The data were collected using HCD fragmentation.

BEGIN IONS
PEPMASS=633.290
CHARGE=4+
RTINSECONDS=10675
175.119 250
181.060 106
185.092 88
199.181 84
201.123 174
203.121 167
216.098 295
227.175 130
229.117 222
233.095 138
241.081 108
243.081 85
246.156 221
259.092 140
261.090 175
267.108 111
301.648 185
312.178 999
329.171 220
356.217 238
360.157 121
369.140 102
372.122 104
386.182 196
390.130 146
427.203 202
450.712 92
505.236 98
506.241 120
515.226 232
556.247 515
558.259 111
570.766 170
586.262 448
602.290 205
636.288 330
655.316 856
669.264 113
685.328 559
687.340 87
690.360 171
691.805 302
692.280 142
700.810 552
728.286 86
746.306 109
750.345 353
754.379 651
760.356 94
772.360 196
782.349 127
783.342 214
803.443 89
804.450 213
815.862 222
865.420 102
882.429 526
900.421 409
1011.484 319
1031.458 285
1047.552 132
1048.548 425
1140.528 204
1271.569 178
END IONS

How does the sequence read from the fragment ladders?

The uncharged mass of the precursor at m/z 633.290 (4+) is 2529.131 Da.

y ladder, starting at 19.018 for water plus a proton, read from the C-terminus:
y1 175.119: +156.101 = R
y2 312.178: +137.059 = H
y3 427.203: +115.025 = D
y4 556.247: +129.044 = E
y5 655.316: +99.069 = V
y6 754.379: +99.063 = V
y8 1011.484: +257.105 = maybe A + W, or E + Q; order not shown
y9 1140.528: +129.044 = E
y10 1271.569: +131.041 = M
What remains between the final y ion and the whole peptide (MH+)? 1258.57 = a stretch that the mass alone does not identify

The b ions, taken from the N-terminus, build up from a proton (1.007):
b 386.182: +385.175 = a stretch that the mass alone does not identify
b 515.226: +129.044 = E
b 586.262: +71.036 = A
b 685.328: +99.066 = V
b 772.360: +87.032 = S
b 900.421: +128.061 = Q
b 1031.458: +131.037 = M

b 1031.458 plus y 1271.569 differs from the neutral mass plus two protons by 228.12 = maybe D + L/I, or E + V; order not shown

Result: (385.175 Da)EAVSQM(228.12 Da)ME(257.105 Da)VVEDHR, incomplete where a mass is shown.

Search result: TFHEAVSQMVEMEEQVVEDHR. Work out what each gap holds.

385.175: TFH, 385.175 by calculation
228.12: VE, 228.111 by calculation
257.105: EQ, 257.101 by calculation
Whole peptide: calculated 2529.126 Da, measured 2529.131.

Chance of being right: 99%
Fragment assignments: 175.119 y1, 201.123 int VE-CO, 216.098 int SQ, 229.117 int VE, 233.095 int EM-CO, 241.081 int EE-H2O, 243.081 int EM-H2O, 259.092 int EE, 261.090 int EM, 267.108 int HE, 312.178 y2, 360.157 int MVE, 372.122 int EME-H2O, 386.182 b3, 390.130 int EME, 427.203 y3, 450.712 b8^2, 506.241 y8^2, 515.226 b4, 556.247 y4, 570.766 y9^2, 586.262 b5, 636.288 y10^2, 655.316 y5, 685.328 b6, 691.805 y11-H2O^2, 700.810 y11^2, 750.345 y12^2, 754.379 y6, 772.360 b7, 815.862 y13^2, 865.420 y7-NH3, 900.421 b8, 1011.484 y8, 1031.458 b9, 1140.528 y9, 1271.569 y10